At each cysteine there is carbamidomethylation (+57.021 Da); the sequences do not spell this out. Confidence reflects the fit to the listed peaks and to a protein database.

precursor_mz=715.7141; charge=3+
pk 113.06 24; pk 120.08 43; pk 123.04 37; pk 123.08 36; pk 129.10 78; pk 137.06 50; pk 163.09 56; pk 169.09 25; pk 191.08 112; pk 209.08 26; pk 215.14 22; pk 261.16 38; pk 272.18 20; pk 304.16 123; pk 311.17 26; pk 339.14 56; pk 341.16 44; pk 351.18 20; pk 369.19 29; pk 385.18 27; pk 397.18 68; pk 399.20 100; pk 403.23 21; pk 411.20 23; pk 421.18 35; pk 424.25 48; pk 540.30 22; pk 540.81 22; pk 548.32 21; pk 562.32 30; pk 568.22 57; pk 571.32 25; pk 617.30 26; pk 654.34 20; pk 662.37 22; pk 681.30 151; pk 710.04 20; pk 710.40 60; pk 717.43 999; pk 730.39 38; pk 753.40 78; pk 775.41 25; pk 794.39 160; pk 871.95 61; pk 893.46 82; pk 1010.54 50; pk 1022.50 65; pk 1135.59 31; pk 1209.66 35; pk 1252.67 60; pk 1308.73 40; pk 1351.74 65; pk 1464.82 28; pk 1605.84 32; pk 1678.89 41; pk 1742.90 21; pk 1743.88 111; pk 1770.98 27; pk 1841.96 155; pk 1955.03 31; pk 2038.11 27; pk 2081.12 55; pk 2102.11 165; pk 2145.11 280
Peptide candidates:
* [Carbamyl]-FLVHNVKELEVLLM[Oxidation]CNK 0.90
Mods: carbamylation on the N-terminus and oxidation on M14
Theoretical neutral mass: 2144.1122 Da
Mass error: +3.8 ppm
Share of listed intensity explained: 49%
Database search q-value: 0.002
Stretches of unproven order: K7-E8, N16-K17
Explained peaks: 120.08 [immonium F], 129.10 [y1-H2O], 163.09 [a1], 191.08 [b1], 261.16 [y2], 304.16 [b2], 341.16 [y5++], 351.18 [int(VHN)], 403.23 [b3], 421.18 [y3], 540.30 [b4], 562.32 [b9++], 568.22 [y4], 617.30 [y5-CH4SO], 654.34 [b5], 681.30 [y5], 710.04 [precursor-NH3+++], 730.39 [y6-CH4SO], 753.40 [b6], 794.39 [y6], 871.95 [y14++], 893.46 [y7], 1010.54 [b8], 1022.50 [y8], 1135.59 [y9], 1252.67 [b10], 1351.74 [b11], 1464.82 [b12], 1605.84 [y13], 1678.89 [y14-CH4SO], 1742.90 [y14], 1841.96 [y15], 1955.03 [y16], 2145.11 [precursor]

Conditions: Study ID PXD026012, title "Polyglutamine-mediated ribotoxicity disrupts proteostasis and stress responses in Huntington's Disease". Species listed for the study: Homo sapiens and Mus musculus. Experimental condition: method: HCD, Orbitrap MS/MS peak list (MaxQuant). Peptides were produced with trypsin as the protease. Fragment m/z values are singly charged equivalents where a charge could be assigned, and as recorded otherwise.